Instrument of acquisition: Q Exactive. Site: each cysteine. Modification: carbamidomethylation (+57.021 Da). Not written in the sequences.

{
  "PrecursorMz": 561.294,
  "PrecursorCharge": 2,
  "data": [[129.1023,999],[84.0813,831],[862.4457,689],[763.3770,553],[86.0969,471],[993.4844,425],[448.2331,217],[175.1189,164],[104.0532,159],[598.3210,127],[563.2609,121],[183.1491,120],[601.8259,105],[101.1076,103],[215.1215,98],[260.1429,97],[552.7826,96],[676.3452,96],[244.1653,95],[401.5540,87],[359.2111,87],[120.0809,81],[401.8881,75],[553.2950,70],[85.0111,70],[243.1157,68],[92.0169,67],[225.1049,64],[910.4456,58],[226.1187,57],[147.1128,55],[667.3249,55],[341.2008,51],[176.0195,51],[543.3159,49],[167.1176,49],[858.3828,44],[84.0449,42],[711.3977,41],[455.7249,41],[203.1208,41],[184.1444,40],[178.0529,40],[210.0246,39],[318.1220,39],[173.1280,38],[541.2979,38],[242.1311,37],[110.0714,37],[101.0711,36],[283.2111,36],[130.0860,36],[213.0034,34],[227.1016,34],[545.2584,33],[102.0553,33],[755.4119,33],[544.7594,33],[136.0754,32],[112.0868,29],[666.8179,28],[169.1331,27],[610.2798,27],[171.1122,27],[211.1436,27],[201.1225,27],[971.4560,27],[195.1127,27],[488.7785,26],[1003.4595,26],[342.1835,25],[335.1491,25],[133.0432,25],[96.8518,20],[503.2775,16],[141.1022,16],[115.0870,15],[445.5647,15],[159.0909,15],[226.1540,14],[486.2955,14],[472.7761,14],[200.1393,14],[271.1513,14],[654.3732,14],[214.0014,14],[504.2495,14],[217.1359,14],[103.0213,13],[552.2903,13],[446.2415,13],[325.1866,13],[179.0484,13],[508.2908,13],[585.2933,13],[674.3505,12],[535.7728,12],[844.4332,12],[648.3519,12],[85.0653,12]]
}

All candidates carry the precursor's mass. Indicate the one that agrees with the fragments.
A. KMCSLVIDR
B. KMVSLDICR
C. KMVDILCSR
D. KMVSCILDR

Choice B (KMVSLDICR). Tally of matched b and y ions: 4 for A, 12 for B, 7 for C and 8 for D.

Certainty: secure, 99%
Assigned peaks: 84.0813 -> imm(K-NH3); 862.4457 -> y7; 763.3770 -> y6; 86.0969 -> imm(L/I); 993.4844 -> y8; 448.2331 -> y3; 175.1189 -> y1; 104.0532 -> imm(M); 563.2609 -> y4; 101.1076 -> a1; 260.1429 -> b2; 552.7826 -> parent-NH3++; 676.3452 -> y5; 359.2111 -> b3; 243.1157 -> b2-NH3; 341.2008 -> b3-H2O; 318.1220 -> y2-NH3; 173.1280 -> int SL-CO; 242.1311 -> b2-H2O; 545.2584 -> y4-H2O; 112.0868 -> imm(R-NH3); 201.1225 -> int SL; 342.1835 -> b3-NH3; 335.1491 -> y2; 133.0432 -> imm(C(cam)); 552.2903 -> parent-H2O++; 446.2415 -> b4; 674.3505 -> b6; 844.4332 -> y7-H2O